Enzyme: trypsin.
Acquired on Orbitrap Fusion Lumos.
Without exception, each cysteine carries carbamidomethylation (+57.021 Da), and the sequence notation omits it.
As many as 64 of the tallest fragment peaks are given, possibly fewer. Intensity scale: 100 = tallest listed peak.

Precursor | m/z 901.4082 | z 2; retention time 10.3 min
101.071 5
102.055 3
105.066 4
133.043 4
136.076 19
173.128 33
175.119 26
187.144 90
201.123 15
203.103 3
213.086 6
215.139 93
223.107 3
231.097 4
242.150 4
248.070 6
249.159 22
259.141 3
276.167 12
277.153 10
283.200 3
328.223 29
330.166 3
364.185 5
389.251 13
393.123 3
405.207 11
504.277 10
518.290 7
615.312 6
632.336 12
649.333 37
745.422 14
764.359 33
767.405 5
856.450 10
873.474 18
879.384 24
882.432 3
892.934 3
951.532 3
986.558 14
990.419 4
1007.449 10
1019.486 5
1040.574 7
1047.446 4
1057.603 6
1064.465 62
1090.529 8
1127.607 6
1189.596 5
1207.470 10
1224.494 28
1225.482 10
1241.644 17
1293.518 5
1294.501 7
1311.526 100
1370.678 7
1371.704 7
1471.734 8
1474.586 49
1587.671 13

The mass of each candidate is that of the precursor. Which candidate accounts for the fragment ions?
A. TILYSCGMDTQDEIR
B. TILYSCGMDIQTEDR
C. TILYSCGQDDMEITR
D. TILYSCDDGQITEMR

Option C. Matched b and y ions per candidate: 9 for A, 9 for B, 15 for C and 9 for D.

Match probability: 0.99
Fragment annotation: 175.12 y1; 276.17 y2; 389.25 y3; 518.29 y4; 649.33 y5; 764.36 y6; 879.38 y7; 1007.45 y8; 1064.47 y9; 1224.49 y10; 1311.53 y11; 1474.59 y12; 1587.67 y13; 215.14 b2; 328.22 b3; 259.14 y2-NH3; 990.42 y8-NH3; 1047.45 y9-NH3; 1207.47 y10-NH3; 1293.52 y11-H2O; 1294.50 y11-NH3; 187.14 a2; 248.07 internal-SC; 249.16 internal-LY-CO; 277.15 internal-LY; 364.19 internal-LYS; 101.07 Imm-Q; 102.06 Imm-E; 133.04 Imm-C(cam); 136.08 Imm-Y